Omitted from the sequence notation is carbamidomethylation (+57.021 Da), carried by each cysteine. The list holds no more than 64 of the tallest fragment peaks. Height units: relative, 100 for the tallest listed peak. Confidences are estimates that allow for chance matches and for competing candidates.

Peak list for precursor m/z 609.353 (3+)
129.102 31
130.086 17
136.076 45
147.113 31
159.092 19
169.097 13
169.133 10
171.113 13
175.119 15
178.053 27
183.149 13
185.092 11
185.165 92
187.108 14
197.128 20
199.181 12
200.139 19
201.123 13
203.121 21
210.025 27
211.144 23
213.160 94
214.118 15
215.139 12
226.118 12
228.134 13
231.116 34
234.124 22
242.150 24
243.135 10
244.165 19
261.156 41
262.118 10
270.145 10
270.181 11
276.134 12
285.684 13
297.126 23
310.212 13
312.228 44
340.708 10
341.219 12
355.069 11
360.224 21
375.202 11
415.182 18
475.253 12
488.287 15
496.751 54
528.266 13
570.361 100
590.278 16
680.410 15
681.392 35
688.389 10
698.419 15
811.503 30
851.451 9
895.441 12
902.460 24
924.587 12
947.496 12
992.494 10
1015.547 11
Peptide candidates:
#1 VLGAFPSTEIIQPLVNK	secure
Modifications: none | Backbone bonds with an ion: 11 of 16 | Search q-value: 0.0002 | Measured neutral mass: 1825.037 Da | Order not shown by the fragments: V1-L2, P6-E9, P13-L14
Annotated peaks:
mz,ion
570.36,y5
213.16,b2
185.17,a2
261.16,y2
681.39,y6-NH3
147.11,y1
129.10,y1-H2O
811.50,y7
242.15,internal IQ
902.46,b9
211.14,internal PL
360.22,y3
415.18,internal PSTE
130.09,y1-NH3
214.12,internal VN
698.42,y6
488.29,b5
310.21,internal PLV
285.68,y5 2+
183.15,internal PL-CO
171.11,internal LG
528.27,internal PSTEI
226.12,internal QP
276.13,internal GAF
215.14,internal EI-CO
341.22,b4
924.59,y8
270.18,b3
1015.55,b10
185.09,internal PS
243.14,internal EI

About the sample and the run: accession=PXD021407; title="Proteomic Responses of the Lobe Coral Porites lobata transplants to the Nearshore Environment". Source organism: Porites lobata. The proteins were cleaved with trypsin. For these measurements the instrument was Q Exactive and fragmentation was done by HCD.